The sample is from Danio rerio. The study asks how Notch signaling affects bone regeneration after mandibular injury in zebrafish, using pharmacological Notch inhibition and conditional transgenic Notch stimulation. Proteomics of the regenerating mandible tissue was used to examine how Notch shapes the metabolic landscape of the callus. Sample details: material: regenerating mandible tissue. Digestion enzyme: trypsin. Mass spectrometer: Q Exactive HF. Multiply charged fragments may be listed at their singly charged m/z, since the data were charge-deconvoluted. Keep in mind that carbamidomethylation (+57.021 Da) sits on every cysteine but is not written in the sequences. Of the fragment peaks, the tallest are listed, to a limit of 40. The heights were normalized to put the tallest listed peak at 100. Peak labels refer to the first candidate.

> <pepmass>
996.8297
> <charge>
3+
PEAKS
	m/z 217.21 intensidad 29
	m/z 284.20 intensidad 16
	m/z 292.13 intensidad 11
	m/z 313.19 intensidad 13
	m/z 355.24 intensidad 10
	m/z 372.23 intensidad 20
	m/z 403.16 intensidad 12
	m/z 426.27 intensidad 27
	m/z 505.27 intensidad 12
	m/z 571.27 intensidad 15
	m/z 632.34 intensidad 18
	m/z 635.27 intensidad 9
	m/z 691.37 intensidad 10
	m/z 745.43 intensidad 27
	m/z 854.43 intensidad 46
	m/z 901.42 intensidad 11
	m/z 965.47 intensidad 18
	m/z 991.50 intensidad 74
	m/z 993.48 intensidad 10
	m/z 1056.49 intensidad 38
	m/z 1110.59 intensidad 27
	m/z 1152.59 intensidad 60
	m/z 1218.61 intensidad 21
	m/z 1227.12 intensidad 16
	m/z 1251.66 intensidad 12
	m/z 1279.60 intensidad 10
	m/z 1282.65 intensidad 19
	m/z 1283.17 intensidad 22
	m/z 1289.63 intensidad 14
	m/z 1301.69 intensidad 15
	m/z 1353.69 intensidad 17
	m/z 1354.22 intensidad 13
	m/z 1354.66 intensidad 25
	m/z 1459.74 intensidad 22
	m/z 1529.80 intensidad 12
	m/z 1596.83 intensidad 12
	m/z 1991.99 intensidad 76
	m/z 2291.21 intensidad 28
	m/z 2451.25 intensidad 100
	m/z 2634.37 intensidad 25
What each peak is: 292.13 -> b2; 403.16 -> b3-NH3; 505.27 -> y5; 632.34 -> b5; 691.37 -> y7; 745.43 -> b6; 854.43 -> y8; 1152.59 -> y11; 1227.12 -> y22-NH3++; 1251.66 -> y12
Putative IDs:
- QYQVLLPCSVEEYQVGQLYSVAEASK 90%
Modified residues: only the fixed ones
Calculated mass: 2987.4586 Da
Matched intensity: 23%
Backbone bonds with an ion: 8 of 25
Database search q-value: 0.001
From protein: Phosphatidylinositol transfer protein beta isoform (pitpnbl, Q802Z3)
Location: 6-31
Organism: Danio rerio
Residues the ladder does not order: Q1-Y2, Q3-L5, P7-Q14, G16-L18, S20-V21, A22-K26